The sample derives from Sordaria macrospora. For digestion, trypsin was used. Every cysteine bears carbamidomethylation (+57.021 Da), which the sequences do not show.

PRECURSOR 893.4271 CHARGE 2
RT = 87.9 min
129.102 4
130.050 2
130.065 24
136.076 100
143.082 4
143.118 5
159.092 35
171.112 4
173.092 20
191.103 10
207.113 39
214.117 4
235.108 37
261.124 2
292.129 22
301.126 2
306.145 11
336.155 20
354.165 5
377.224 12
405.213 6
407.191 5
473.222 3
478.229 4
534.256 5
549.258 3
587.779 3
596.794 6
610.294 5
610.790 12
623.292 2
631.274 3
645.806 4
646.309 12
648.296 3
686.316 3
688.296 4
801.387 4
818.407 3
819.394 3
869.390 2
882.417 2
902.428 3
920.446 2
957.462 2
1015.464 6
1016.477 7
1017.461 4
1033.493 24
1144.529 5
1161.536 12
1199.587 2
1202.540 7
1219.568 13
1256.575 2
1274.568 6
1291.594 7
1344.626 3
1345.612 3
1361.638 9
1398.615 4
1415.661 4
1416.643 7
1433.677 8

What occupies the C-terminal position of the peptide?
Threonine, symbol T.

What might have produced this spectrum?
#1 AYGIENGLTNWAAAYAT (99%)

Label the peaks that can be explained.
191.103 → y(2)
354.165 → y(3)
235.108 → b(2)
292.129 → b(3)
405.213 → b(4)
534.256 → b(5)
648.296 → b(6)
818.407 → b(8)
1033.493 → b(10)
1219.568 → b(11)
1361.638 → b(13)
173.092 → y(2)-18
336.155 → y(3)-18
407.191 → y(4)-18
478.229 → y(5)-18
631.274 → b(6)-17
688.296 → b(7)-17
902.428 → b(9)-17
1016.477 → b(10)-17
1202.540 → b(11)-17
1344.626 → b(13)-17
1415.661 → b(14)-17
207.113 → a(2)
143.082 → internal-AA
143.118 → internal-GI-28
171.112 → internal-GI
214.117 → internal-AAA
306.145 → internal-AAY
136.076 → Imm-Y
159.092 → Imm-W